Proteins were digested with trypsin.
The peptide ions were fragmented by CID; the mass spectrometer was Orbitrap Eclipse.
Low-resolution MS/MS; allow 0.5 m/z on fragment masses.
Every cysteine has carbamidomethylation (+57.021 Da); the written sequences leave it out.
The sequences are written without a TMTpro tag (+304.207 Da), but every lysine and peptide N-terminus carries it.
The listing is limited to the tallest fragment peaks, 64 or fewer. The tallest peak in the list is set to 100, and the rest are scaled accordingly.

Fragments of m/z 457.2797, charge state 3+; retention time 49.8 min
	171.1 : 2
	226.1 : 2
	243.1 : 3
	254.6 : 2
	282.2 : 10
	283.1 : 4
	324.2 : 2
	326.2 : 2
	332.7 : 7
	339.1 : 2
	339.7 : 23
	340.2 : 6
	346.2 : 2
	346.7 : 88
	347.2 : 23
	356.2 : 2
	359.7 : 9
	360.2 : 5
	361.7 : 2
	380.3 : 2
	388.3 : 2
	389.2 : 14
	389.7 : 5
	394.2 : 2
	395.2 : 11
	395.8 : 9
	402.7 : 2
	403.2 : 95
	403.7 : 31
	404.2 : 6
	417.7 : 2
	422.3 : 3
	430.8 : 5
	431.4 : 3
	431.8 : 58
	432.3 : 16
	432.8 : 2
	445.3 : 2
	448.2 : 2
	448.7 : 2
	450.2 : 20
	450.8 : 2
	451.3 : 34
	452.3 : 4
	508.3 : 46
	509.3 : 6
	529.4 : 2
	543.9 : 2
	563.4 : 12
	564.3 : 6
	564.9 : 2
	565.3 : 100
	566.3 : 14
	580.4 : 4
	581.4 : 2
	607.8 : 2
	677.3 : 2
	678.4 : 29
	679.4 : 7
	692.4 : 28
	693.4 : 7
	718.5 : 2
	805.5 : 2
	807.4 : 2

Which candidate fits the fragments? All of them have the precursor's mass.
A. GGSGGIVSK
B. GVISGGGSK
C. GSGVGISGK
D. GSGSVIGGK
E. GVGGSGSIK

D.

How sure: 98%
Labelled peaks: [(339.7, "y4++"), (346.7, "b5++"), (389.2, "y5++"), (403.2, "b6++"), (431.8, "b7++"), (451.3, "y1"), (508.3, "y2"), (509.3, "y2 M+1"), (565.3, "y3"), (566.3, "y3 M+1"), (678.4, "y4"), (679.4, "y4 M+1"), (692.4, "b5"), (693.4, "b5 M+1"), (805.5, "b6")]